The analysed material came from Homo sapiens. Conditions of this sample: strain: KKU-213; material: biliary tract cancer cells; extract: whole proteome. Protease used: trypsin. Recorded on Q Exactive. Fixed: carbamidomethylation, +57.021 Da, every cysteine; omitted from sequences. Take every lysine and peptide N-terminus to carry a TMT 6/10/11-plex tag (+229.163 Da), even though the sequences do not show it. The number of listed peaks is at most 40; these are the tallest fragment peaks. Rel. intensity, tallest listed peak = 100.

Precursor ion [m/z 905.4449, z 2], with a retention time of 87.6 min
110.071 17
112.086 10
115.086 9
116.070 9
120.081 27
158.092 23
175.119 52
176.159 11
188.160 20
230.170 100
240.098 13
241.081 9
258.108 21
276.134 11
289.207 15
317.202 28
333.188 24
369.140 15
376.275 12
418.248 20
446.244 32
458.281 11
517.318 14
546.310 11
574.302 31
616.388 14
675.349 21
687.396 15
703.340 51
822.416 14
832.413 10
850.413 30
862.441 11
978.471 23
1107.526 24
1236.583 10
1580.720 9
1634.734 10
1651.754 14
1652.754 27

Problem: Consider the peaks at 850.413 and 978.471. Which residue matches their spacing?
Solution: The gap is 128.058, which matches glutamine (Q), residue mass 128.059.

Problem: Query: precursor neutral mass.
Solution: Neutral mass = 2 × (m/z − 1.00728) = 1808.875 Da.

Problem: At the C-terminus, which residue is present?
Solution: Arginine (R).

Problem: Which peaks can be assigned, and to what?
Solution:
| m/z | ion |
|---|---|
| 175.119 | y1 +R |
| 333.188 | y3 +SA |
| 832.413 | y7 |
| 1236.583 | y10 +EFQ |
| 317.202 | b1 +S |
| 446.244 | b2 +E |
| 574.302 | b3 +Q |
| 703.340 | b4 +E |
| 850.413 | b5 +F |
| 978.471 | b6 +Q |
| 158.092 | y1-NH3 |
| 289.207 | a1 |
| 418.248 | a2 |
| 546.310 | a3 |
| 675.349 | a4 |
| 822.416 | a5 |
| 240.098 | int. EQ-H2O |
| 258.108 | int. EQ |
| 276.134 | int. FQ |
| 112.086 | immonium R-NH3 |
| 120.081 | immonium F |
| 230.170 | whole tag |

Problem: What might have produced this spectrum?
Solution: SEQEFQEQLESAR (near certain, 99%)

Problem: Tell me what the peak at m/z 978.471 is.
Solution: The peak at m/z 978.471 belongs to b6, i.e. the first 6 residues (SEQEFQ), charge 1+.

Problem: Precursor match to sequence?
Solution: The expected m/z is 905.4445, making the error +0.5 ppm.